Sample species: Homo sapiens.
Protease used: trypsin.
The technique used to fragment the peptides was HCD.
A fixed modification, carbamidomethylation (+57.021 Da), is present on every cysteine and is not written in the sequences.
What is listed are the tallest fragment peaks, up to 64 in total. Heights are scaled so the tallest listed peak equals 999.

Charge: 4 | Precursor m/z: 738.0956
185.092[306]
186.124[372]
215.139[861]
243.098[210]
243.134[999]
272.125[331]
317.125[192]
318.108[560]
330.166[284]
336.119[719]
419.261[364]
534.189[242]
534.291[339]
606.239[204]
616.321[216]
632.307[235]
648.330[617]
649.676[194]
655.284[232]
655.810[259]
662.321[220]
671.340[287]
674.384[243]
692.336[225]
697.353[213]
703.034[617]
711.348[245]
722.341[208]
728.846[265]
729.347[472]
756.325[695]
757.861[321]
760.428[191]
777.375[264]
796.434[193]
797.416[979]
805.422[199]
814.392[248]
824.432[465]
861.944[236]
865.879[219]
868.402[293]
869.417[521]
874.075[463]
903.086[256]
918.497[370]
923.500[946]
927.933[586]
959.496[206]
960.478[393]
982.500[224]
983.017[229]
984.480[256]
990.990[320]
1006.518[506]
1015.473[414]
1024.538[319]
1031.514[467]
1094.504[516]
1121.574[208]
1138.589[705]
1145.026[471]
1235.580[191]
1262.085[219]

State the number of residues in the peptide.
Residues: 28.

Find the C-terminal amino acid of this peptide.
Lysine [K].

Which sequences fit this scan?
LESPSFTGTGDTEIAHATEDLENN[+0.9840]GSKK
Match probability: 98%

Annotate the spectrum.
215.139 a2, 243.134 b2, 272.125 int(SPS), 330.166 b3, 419.261 y4, 534.291 y5, 648.330 y6, 655.810 y25^4, 722.341 y13^2, 757.861 y14^2, 777.375 y7, 814.392 y15^2, 874.075 y25^3, 903.086 y26^3, 1015.473 y19^2, 1094.504 y21^2, 1145.026 y22^2, 1235.580 y11, 1262.085 y24^2